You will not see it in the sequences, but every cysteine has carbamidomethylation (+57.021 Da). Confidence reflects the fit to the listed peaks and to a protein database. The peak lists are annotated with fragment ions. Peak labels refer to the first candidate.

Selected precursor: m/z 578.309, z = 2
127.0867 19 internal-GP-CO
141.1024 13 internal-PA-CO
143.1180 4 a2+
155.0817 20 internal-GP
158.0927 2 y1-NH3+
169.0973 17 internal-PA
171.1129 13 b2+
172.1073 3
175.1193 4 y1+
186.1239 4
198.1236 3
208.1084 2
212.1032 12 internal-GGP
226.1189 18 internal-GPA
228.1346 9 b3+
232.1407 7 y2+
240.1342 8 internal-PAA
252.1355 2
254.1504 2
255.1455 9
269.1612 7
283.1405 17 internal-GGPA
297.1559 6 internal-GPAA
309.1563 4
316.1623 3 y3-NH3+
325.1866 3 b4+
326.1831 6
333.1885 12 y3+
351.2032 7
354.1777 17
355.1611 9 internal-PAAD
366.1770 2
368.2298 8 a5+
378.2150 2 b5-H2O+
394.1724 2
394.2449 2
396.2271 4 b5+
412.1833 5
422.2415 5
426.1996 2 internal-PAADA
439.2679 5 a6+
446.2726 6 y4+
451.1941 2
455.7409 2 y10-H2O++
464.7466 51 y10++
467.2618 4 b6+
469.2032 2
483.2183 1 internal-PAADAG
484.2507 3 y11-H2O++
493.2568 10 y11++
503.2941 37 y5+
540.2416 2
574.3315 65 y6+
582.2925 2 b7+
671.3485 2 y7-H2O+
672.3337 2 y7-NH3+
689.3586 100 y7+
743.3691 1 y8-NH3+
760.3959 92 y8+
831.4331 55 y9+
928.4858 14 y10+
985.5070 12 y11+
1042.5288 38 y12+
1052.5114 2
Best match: LGGPAADAGLTGR - very high
Mods: none; Share of listed intensity explained: 89%; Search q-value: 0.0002; Precursor neutral mass: 1154.603 Da; Specificity: one end was not made by the enzyme; Stretches of unproven order: none

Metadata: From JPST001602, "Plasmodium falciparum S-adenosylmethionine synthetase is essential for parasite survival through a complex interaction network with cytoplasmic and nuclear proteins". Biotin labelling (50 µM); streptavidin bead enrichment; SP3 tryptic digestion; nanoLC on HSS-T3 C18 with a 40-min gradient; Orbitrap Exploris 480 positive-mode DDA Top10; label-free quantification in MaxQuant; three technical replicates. Sample details: organism: Plasmodium falciparum; strain: NF54; extract: streptavidin pull-down of biotinylated proteins; method: nanoLC-MS/MS Orbitrap Exploris 480 DDA positive mode. enzyme=trypsin. Peptide fragmentation: HCD.